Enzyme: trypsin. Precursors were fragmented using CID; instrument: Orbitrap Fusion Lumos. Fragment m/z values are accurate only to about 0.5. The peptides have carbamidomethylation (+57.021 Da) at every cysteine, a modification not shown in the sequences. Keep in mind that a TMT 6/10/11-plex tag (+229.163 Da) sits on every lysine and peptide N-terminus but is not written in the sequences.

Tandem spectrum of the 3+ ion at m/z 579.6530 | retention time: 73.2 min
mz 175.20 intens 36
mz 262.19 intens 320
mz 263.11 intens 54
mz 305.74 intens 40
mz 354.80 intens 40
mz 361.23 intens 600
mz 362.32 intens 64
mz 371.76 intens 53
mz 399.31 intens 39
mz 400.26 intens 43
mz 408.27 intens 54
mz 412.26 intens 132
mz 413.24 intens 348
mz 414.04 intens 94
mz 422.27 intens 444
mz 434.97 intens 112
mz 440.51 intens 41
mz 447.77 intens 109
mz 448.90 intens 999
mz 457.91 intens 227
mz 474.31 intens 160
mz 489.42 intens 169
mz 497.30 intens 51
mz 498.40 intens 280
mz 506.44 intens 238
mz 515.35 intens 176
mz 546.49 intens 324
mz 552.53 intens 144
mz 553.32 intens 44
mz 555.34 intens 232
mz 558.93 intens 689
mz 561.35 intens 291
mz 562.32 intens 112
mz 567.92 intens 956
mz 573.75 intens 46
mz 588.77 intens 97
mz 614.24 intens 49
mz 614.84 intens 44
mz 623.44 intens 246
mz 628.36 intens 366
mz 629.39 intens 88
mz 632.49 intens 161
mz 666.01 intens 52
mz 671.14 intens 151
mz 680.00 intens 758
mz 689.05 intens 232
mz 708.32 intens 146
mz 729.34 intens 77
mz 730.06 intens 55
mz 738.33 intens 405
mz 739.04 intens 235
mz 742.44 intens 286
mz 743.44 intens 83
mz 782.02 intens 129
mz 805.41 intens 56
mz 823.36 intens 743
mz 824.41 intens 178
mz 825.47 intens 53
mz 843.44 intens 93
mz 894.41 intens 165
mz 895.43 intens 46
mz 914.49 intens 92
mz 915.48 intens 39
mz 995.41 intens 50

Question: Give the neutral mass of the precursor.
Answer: 1735.937 Da, from (m/z − 1.00728) × 3.

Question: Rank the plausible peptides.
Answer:
1) ALTINTADM[+15.9949]SIVSR	0.99

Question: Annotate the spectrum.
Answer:
  175.20 y1
  262.19 y2
  354.80 y6++
  361.23 y3
  362.32 y3 isotope
  412.26 y7++
  447.77 y8++
  448.90 b7-H2O++
  457.91 b7++
  474.31 y4
  489.42 y9-H2O++
  497.30 b3-H2O
  498.40 y9++
  506.44 b8-H2O++
  515.35 b3
  555.34 y10++
  561.35 y5
  562.32 y5 isotope
  573.75 precursor-H2O+++
  588.77 b9++
  623.44 b10-H2O++
  628.36 b4
  629.39 b4 isotope
  632.49 b10++
  680.00 b11-H2O++
  689.05 b11++
  708.32 y6
  738.33 b12++
  742.44 b5
  743.44 b5 isotope
  782.02 b13++
  805.41 y7-H2O
  823.36 y7
  824.41 y7 isotope
  843.44 b6
  894.41 y8
  895.43 y8 isotope
  914.49 b7
  915.48 b7 isotope
  995.41 y9